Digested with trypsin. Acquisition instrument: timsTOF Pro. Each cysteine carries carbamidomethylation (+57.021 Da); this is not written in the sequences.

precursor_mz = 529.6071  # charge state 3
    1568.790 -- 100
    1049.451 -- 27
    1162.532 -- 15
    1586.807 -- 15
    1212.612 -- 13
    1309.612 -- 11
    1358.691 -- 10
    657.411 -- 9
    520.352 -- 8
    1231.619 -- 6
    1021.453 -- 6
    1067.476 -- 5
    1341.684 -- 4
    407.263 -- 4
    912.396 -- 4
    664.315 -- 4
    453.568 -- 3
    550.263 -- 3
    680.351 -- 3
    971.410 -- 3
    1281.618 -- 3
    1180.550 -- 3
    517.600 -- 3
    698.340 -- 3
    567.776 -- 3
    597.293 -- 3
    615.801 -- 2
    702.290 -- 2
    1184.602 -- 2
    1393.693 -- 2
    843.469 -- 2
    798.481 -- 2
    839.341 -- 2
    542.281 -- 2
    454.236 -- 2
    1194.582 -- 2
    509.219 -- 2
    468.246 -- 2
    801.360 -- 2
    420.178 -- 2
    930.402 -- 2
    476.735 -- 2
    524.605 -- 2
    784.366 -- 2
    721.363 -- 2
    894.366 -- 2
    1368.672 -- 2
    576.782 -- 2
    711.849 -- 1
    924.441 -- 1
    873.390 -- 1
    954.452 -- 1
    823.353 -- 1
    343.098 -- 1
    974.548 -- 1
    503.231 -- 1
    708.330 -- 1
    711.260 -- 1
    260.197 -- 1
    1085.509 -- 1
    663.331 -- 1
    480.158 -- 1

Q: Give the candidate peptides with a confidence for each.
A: EVKEEEGEHIFIK
Chance of being right: 99%

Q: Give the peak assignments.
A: 260.197: y2, 407.263: y3, 453.568: y11^3, 468.246: b4-H2O, 520.352: y4, 542.281: y9-H2O^2, 597.293: b5-H2O, 615.801: y10^2, 657.411: y5, 664.315: b11^2, 711.849: b12-H2O^2, 801.360: b7, 843.469: y7, 912.396: b8-H2O, 930.402: b8, 1049.451: b9-H2O, 1067.476: b9, 1162.532: b10-H2O, 1180.550: b10, 1309.612: b11-H2O, 1341.684: y11-NH3, 1358.691: y11, 1586.807: p